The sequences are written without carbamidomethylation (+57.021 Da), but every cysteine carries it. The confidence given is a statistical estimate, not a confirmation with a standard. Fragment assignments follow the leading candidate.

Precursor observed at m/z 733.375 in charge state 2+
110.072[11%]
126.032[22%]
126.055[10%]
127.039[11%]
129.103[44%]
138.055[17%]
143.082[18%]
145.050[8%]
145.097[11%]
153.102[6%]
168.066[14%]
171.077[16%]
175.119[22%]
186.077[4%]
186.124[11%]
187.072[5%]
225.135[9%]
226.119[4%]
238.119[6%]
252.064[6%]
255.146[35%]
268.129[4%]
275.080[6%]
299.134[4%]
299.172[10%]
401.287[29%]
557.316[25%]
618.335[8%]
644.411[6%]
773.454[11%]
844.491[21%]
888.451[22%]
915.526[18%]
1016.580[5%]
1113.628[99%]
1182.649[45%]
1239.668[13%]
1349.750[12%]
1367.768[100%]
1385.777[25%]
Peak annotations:
y1 +R 175.119
y3 +IL 401.287
y5 +KD 644.411
y6 +E 773.454
y7 +A 844.491
y8 +A 915.526
y9 +T 1016.580
y10 +P 1113.628
y10++ 557.316
b2 +KG 186.124
y11-H3PO4 1182.649
y12-H3PO4 1239.668
b3-H3PO4 255.146
int. AA 143.082
What it could be:
1. KGS(ph)PTAAEKDILR [0.99]
Mods: phosphorylation on S3
Chemical formula: C59H105N18O23P
Calculated mass: 1464.7338 Da
Intensity explained: 48%
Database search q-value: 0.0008
From protein: Dynein axonemal heavy chain 7 (A0A913WS13)
Location: 135-147
Taxon: Exaiptasia diaphana
Observed mass: 1464.735 Da
Order not fixed by the main ion series: K1-G2, K9-D10

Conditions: The sample comes from Exaiptasia diaphana. The sample: material: whole anemones; extract: TiO2 phosphopeptide enrichment after high pH fractionation. Protease used: trypsin. The software merged each recognised isotope cluster into one peak at charge 1.